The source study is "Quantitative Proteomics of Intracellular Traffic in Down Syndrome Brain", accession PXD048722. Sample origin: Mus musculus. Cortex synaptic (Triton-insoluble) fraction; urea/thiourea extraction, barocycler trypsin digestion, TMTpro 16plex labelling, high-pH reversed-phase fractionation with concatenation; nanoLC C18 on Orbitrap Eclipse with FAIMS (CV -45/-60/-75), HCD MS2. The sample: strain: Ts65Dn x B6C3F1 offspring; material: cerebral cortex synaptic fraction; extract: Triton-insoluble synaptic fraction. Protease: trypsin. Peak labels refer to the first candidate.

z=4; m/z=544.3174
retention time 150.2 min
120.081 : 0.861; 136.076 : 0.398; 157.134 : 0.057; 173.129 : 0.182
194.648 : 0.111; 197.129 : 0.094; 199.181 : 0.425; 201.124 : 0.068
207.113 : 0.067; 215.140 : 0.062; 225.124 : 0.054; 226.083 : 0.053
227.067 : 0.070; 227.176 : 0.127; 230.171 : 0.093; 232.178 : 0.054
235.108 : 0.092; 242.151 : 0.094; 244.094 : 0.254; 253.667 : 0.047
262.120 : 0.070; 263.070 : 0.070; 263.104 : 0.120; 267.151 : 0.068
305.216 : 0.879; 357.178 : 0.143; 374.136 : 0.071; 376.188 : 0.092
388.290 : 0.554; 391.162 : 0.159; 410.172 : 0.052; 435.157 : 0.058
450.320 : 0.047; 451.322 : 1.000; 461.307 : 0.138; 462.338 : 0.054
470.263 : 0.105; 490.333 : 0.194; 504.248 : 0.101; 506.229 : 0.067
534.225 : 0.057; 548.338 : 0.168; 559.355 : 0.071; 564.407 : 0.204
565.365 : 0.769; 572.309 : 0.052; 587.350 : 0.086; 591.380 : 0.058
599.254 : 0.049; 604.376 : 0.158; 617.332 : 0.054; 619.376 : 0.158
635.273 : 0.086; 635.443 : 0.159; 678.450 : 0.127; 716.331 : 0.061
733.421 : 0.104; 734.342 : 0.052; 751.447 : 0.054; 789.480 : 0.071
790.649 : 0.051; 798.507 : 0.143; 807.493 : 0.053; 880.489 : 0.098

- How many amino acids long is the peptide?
  A total of 13 residues.

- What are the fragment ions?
  120.081 [imm F], 199.181 [a2], 227.176 [b2], 305.216 [tag ion], 357.178 [internal LQD], 391.162 [internal QDF], 410.172 [internal DFF], 451.322 [y1], 470.263 [b4], 504.248 [internal LQDF], 548.338 [y2-NH3], 565.365 [y2], 604.376 [internal NGK[TMTpro]], 617.332 [b5], 619.376 [internal GK[TMTpro]E], 678.450 [y3], 733.421 [internal NGK[TMTpro]E], 751.447 [internal FNGK[TMTpro]], 789.480 [y4-H2O], 807.493 [y4]

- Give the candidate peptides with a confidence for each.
  LLQDFFNGK[TMTpro]ELNK[TMTpro] (high)

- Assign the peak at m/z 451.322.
  You are looking at y1 at m/z 451.322, which corresponds to the last residue (K), charge 1+.

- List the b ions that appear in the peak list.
  b2, b4 and b5.